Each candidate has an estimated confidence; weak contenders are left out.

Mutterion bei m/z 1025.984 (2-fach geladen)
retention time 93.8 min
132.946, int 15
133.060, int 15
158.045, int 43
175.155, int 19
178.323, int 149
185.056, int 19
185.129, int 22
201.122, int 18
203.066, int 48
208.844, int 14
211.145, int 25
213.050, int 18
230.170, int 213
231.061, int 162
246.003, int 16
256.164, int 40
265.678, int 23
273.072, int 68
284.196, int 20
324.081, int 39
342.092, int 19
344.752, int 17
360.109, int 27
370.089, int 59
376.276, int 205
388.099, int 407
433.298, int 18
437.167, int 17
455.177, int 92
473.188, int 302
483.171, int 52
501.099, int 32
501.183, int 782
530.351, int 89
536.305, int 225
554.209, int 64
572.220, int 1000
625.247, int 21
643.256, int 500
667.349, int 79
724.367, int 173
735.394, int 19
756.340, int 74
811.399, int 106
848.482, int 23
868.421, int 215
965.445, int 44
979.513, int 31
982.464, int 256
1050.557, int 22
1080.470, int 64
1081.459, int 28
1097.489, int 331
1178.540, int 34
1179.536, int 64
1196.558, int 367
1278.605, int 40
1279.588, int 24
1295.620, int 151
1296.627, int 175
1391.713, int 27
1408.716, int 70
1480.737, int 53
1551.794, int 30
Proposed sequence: [+42.0106]-DDDIAALVVDNGSGMC[+57.0215]K[+229.1629] (high)
Formula: C81[13C]4H140N21[15N]O32S2
Share of listed intensity explained: 87%
Organism: Homo sapiens
Measured neutral mass: 2049.953 Da
Order taken from the database: none
Marked peaks:
132.946, int 15 (none)
133.060, int 15 (none)
158.045, int 43 (b(1))
175.155, int 19 (none)
178.323, int 149 (none)
185.056, int 19 (none)
185.129, int 22 (internal IA)
201.122, int 18 (none)
203.066, int 48 (internal DD-CO)
208.844, int 14 (none)
211.145, int 25 (none)
213.050, int 18 (none)
230.170, int 213 (intact tag)
231.061, int 162 (internal DD)
246.003, int 16 (none)
256.164, int 40 (internal IAA)
265.678, int 23 (none)
273.072, int 68 (b(2))
284.196, int 20 (internal ALV)
324.081, int 39 (none)
342.092, int 19 (none)
344.752, int 17 (none)
360.109, int 27 (none)
370.089, int 59 (b(3)-H2O)
376.276, int 205 (y(1))
388.099, int 407 (b(3))
433.298, int 18 (none)
437.167, int 17 (none)
455.177, int 92 (none)
473.188, int 302 (a(4))
483.171, int 52 (b(4)-H2O)
501.099, int 32 (none)
501.183, int 782 (b(4))
530.351, int 89 (none)
536.305, int 225 (y(2))
554.209, int 64 (b(5)-H2O)
572.220, int 1000 (b(5))
625.247, int 21 (b(6)-H2O)
643.256, int 500 (b(6))
667.349, int 79 (y(3))
724.367, int 173 (y(4))
735.394, int 19 (none)
756.340, int 74 (b(7))
811.399, int 106 (y(5))
848.482, int 23 (none)
868.421, int 215 (y(6))
965.445, int 44 (y(7)-NH3)
979.513, int 31 (none)
982.464, int 256 (y(7))
1050.557, int 22 (none)
1080.470, int 64 (y(8)-NH3)
1081.459, int 28 (none)
1097.489, int 331 (y(8))
1178.540, int 34 (y(9)-H2O)
1179.536, int 64 (y(9)-NH3)
1196.558, int 367 (y(9))
1278.605, int 40 (y(10)-NH3)
1279.588, int 24 (none)
1295.620, int 151 (y(10))
1296.627, int 175 (y(10) iso1)
1391.713, int 27 (none)
1408.716, int 70 (y(11))
1480.737, int 53 (none)
1551.794, int 30 (none)

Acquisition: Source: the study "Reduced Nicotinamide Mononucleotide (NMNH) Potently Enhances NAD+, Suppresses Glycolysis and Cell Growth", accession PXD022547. The material is from Homo sapiens. The sample: material: cultured cells. Digestion protease: trypsin. The peptide ions were fragmented by HCD; the mass spectrometer was Orbitrap Fusion Lumos.